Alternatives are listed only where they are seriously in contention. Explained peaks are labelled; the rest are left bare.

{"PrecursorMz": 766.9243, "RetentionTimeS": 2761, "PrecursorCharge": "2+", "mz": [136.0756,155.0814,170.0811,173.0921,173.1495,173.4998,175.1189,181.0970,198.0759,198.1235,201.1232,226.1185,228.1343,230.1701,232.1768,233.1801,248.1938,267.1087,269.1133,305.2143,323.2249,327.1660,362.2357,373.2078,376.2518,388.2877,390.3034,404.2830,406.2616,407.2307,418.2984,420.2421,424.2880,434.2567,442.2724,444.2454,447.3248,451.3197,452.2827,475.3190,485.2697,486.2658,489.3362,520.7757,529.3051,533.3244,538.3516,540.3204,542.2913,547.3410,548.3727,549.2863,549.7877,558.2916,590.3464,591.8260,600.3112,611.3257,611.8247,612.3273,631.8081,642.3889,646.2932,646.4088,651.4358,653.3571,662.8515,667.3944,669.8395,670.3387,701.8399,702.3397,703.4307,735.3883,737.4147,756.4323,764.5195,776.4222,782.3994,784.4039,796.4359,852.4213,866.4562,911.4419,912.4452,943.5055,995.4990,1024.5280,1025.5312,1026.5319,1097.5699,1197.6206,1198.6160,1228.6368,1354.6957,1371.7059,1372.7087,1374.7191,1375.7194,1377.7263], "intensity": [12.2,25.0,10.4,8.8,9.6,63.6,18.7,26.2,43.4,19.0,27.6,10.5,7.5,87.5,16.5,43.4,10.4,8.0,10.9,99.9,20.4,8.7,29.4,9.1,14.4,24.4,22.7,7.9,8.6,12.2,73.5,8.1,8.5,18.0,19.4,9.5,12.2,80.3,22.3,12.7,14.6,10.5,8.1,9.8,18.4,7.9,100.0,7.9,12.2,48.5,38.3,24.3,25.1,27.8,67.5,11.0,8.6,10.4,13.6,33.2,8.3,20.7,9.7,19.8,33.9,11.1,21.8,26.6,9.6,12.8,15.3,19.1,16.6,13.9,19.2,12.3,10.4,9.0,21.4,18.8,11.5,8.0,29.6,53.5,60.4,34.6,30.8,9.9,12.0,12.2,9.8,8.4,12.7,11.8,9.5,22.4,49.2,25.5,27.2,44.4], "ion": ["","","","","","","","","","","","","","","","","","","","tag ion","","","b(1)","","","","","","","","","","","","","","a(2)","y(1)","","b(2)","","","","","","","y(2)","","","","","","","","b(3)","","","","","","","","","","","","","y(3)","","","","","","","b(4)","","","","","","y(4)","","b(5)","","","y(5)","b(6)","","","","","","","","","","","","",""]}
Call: (tmtpro)-GLDFEESK(tmtpro) (99%)
PTMs: a TMTpro tag on the N-terminus and a TMTpro tag on K8
Precursor error: -2.5 ppm
Matched intensity: 24%
Bond coverage: 7 of 7
Protein's organism: Rattus norvegicus
Precursor neutral mass: 1531.834 Da
Stretches of unproven order: none

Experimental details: Taxon: Rattus norvegicus. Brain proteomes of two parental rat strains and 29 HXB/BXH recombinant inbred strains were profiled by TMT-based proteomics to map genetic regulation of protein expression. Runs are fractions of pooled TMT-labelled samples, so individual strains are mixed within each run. Enzyme used for proteolysis: trypsin. The instrument in this experiment was Orbitrap Fusion; ions were fragmented by HCD.